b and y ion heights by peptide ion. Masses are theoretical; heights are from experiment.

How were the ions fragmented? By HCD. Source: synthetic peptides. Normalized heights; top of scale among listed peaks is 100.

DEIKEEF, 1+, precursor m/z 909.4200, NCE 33
166.086   8 = y(1)
245.077   100 = b(2)
295.129   1 = y(2)
358.161   20 = b(3)
424.171   2 = y(3)
486.256   5 = b(4)
552.266   39 = y(4)
615.298   37 = b(5)
665.350   7 = y(5)
744.341   14 = b(6)
794.393   1 = y(6)

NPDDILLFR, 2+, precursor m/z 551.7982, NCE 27
175.119   10 = y(1)
212.103   12 = b(2)
274.681   1 = y(4)^2
322.187   33 = y(2)
327.130   3 = b(3)
331.223   1 = y(5)^2
435.271   44 = y(3)
442.157   9 = b(4)
446.250   1 = y(7)^2
494.777   100 = y(8)^2
548.355   64 = y(4)
555.241   5 = b(5)
661.440   15 = y(5)
668.325   2 = b(6)
776.466   27 = y(6)
781.409   1 = b(7)
891.493   26 = y(7)
928.477   1 = b(8)
988.546   4 = y(8)

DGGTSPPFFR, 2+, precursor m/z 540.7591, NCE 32
173.056   10 = b(2)
175.119   5 = y(1)
230.077   15 = b(3)
322.187   2 = y(2)
331.125   7 = b(4)
332.184   27 = y(5)^2
375.700   2 = y(6)^2
418.157   2 = b(5)
469.256   3 = y(3)
566.309   26 = y(4)
663.361   100 = y(5)
750.393   49 = y(6)
851.441   7 = y(7)
908.462   4 = y(8)

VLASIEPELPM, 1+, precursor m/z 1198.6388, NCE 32
213.160   24 = b(2)
247.111   100 = y(2)
284.197   16 = b(3)
360.195   18 = y(3)
371.229   22 = b(4)
484.313   19 = b(5)
586.291   44 = y(5)
613.356   24 = b(6)
839.451   11 = b(8)
952.535   10 = b(9)

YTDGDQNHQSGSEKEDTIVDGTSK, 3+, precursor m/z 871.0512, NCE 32
147.113   21 = y(1)
234.145   47 = y(2)
265.118   43 = b(2)
335.193   15 = y(3)
380.145   8 = b(3)
392.214   100 = y(4)
507.241   61 = y(5)
552.194   13 = b(5)
596.806   16 = y(11)^2
606.309   57 = y(6)
661.328   3 = y(12)^2
719.393   19 = y(7)
733.354   13 = y(14)^2
776.870   21 = y(15)^2
794.295   6 = b(7)
820.441   37 = y(8)
838.843   7 = b(15)^2
840.900   12 = y(16)^2
896.356   21 = b(16)^2
909.429   26 = y(17)^2
931.354   12 = b(8)
935.468   51 = y(9)
946.880   5 = b(17)^2
966.451   13 = y(18)^2
1003.422   6 = b(18)^2
1030.480   13 = y(19)^2
1059.413   13 = b(9)
1064.511   48 = y(10)
1087.993   7 = y(20)^2
1110.470   7 = b(20)^2
1116.504   22 = y(21)^2
1146.445   6 = b(10)
1174.018   41 = y(22)^2
1192.606   13 = y(11)
1224.542   14 = y(23)^2
1419.541   10 = b(13)
1465.702   4 = y(14)
1552.734   10 = y(15)